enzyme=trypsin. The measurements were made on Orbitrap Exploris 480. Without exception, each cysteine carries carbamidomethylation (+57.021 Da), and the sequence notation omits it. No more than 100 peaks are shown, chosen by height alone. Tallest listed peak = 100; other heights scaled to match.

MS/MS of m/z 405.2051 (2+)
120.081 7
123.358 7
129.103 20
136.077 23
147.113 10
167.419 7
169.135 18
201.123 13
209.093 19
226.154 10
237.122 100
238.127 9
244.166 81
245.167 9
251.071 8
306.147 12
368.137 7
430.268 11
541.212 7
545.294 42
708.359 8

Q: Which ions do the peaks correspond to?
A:
147.113: y1 +K
244.166: y2 +P
430.268: y4 +SV
545.294: y5 +D
708.359: y6 +Y
129.103: y1-H2O
226.154: y2-H2O
237.122: a2
136.077: immonium Y
238.127: a2+i
245.167: y2+i

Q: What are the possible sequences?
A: TYDSVPK, firm

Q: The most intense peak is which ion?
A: The ion observed at m/z 237.122 is a2. It represents the first 2 residues (TY), charge 1+, minus CO.